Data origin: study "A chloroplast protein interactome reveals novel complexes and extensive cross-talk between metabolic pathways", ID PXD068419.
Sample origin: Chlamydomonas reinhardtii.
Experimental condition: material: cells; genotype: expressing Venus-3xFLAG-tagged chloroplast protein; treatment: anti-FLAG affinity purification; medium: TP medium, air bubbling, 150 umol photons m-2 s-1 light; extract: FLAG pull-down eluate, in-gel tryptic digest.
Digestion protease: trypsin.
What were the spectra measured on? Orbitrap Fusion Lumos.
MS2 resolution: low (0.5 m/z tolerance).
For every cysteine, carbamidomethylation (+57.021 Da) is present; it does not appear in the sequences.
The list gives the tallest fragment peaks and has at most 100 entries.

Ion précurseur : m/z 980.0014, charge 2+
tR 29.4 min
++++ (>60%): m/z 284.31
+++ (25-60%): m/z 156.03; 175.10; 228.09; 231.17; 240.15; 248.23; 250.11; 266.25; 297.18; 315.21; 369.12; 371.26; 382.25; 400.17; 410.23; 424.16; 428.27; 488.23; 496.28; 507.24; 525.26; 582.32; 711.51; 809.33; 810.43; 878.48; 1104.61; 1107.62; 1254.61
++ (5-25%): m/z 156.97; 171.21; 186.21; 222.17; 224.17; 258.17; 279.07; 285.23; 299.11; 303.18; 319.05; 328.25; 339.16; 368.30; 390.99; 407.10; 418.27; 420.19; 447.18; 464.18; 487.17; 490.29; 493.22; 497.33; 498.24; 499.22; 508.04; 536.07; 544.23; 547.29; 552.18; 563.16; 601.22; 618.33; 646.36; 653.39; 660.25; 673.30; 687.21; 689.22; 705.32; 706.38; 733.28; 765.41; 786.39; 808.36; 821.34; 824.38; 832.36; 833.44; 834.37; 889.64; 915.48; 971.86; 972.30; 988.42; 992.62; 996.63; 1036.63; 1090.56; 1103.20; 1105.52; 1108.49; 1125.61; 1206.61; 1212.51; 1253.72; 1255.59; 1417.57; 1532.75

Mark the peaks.
m/z 284.31: y2
m/z 525.26: y4
m/z 582.32: y5
m/z 711.51: y6
m/z 810.43: y7
m/z 996.63: y8
m/z 1125.61: y9
m/z 1254.61: y10
m/z 915.48: y15++
m/z 258.17: b2
m/z 315.21: b3
m/z 428.27: b4
m/z 705.32: b6
m/z 834.37: b7
m/z 266.25: y2-H2O
m/z 507.24: y4-H2O
m/z 240.15: b2-H2O
m/z 297.18: b3-H2O
m/z 410.23: b4-H2O
m/z 687.21: b6-H2O
m/z 400.17: a4
m/z 1417.57: y11 or b12-NH3
m/z 1255.59: y10 13C

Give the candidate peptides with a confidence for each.
EKGLNYEEWVEGLKHK, confident, 99%

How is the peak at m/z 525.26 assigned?
That peak, m/z 525.26, is y4: the last 4 residues (LKHK), charge 1+.

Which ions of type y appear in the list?
y2, y4, y5, y6, y7, y8, y9, y10 and y15.

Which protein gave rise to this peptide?
Ferredoxin--NADP reductase, chloroplastic (PETH, P53991), residues 331 to 346 (other genes whose proteins hold it: 3).

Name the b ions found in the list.
b2, b3, b4, b6 and b7.